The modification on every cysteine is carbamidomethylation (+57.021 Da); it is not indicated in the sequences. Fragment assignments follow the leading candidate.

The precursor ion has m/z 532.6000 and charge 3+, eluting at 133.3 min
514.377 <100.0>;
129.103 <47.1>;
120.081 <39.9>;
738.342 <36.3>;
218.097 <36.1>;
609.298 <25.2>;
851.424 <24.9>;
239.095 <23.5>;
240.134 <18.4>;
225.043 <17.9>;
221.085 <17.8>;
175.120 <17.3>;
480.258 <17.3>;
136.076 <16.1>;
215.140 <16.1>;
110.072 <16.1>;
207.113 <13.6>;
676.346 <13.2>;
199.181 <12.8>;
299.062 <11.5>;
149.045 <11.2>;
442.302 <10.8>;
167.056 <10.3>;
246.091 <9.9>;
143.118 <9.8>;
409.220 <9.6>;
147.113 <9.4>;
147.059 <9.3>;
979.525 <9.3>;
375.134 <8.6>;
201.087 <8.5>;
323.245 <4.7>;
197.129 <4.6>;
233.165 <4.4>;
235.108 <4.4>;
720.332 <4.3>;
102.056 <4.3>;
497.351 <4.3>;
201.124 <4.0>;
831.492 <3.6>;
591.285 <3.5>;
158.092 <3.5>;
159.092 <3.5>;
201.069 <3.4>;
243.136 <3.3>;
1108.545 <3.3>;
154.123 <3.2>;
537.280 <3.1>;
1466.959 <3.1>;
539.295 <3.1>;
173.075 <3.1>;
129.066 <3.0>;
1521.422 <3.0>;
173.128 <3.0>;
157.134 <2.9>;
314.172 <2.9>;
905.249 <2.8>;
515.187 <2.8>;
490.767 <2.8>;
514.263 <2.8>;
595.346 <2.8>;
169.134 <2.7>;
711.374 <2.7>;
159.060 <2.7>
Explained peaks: {"175.120": "y1+ +R", "409.220": "y3+ +FS", "480.258": "y4+ +A", "609.298": "y5+ +E", "738.342": "y6+ +E", "851.424": "y7+ +L", "979.525": "y8+ +K", "711.374": "y12++", "246.091": "b2+ +[+43.0058]-MA", "375.134": "b3+ +E", "158.092": "y1-NH3+", "591.285": "y5-H2O+", "720.332": "y6-H2O+", "147.059": "a1+", "218.097": "a2+", "314.172": "int. AEL", "102.056": "imm E", "120.081": "imm F"}
Peptide: [+43.0058]-MAELEKLEEAFSR
Chance of being right: 0.90
Lower-ranked matches: nothing close
Modifications: carbamylation on the N-terminus | Share of listed intensity explained: 36% | Protein: Leucine zipper protein 1 (LUZP1, Q86V48) | Organism: Homo sapiens | Precursor neutral mass: 1594.778 Da

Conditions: The sample analysed here came from Homo sapiens. Sample conditions: strain: primary human umbilical vein endothelial cells (HUVEC); material: cells; extract: nuclear protein fraction; treatment: untreated control; method: Q Exactive, data-dependent label-free. Proteolysis was carried out with trypsin. Ions fragmented via HCD.